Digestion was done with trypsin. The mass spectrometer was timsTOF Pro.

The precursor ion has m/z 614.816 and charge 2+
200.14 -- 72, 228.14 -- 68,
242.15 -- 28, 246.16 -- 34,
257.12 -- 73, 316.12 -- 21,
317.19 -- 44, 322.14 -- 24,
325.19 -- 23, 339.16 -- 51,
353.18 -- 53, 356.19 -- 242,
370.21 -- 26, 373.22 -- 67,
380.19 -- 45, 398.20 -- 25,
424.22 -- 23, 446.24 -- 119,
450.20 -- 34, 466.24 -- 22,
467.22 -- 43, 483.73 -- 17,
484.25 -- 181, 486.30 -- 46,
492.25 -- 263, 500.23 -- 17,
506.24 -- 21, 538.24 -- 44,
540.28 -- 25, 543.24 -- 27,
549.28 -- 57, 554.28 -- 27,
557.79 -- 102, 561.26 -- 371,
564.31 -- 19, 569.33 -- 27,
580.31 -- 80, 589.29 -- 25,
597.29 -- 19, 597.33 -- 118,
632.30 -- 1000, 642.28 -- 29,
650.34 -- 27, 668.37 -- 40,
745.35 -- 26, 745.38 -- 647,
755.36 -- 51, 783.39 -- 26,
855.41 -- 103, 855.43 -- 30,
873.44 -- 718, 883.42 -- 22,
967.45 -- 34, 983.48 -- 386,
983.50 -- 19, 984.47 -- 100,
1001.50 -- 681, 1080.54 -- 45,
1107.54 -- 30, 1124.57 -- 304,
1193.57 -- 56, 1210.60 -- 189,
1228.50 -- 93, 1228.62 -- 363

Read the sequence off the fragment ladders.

Precursor at m/z 614.816 and 2+, hence neutral mass 1227.617 Da.

y-ion series, C-terminus onward, starting at 19.018 (water plus a proton):
y2 246.16: +227.14 = possibly A + R, or L/I + N, or Q + V
y3 317.19: +71.03 = A
y4 446.24: +129.05 = E
y5 561.26: +115.02 = D
y6 632.30: +71.04 = A
y7 745.38: +113.08 = L/I
y8 873.44: +128.06 = Q
y9 1001.50: +128.06 = Q
What is left from the last y ion to MH+: 227.12 = possibly A + R, or L/I + N, or Q + V

b ions in order from the N-terminus, measured from a proton (1.007):
b2 228.14: +227.13 = possibly A + R, or L/I + N, or Q + V
b3 356.19: +128.05 = Q
b4 484.25: +128.06 = Q
b5 597.33: +113.08 = L/I
b6 668.37: +71.04 = A
b7 783.39: +115.02 = D
b9 983.48: +200.09 = possibly A + E
Last b ion to whole peptide (MH+, less water): 227.13 = possibly A + R, or L/I + N, or Q + V

These singly charged ions give only part of the sequence: (227.13 Da)QQLADEA(227.14 Da). L is written for L/I.

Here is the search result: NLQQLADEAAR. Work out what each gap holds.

227.13 = NL (calculated 227.127)
227.14 = AR (calculated 227.138)
Its calculated mass is 1227.621 Da, and the precursor gives 1227.617.

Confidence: 99%
Fragment assignments: 200.14 a2, 228.14 b2, 242.15 int. LQ, 246.16 y2, 257.12 int. QQ, 316.12 int. ADE, 317.19 y3, 339.16 b3-NH3, 356.19 b3, 370.21 int. LQQ, 446.24 y4, 466.24 b4-H2O, 467.22 b4-NH3, 484.25 b4, 492.25 y9-H2O^2, 543.24 y5-H2O, 549.28 y10-NH3^2, 557.79 y10^2, 561.26 y5, 580.31 b5-NH3, 597.33 b5, 632.30 y6, 668.37 b6, 745.38 y7, 783.39 b7, 855.43 y8-H2O, 873.44 y8, 983.48 b9, 984.47 y9-NH3, 1001.50 y9, 1228.62 parent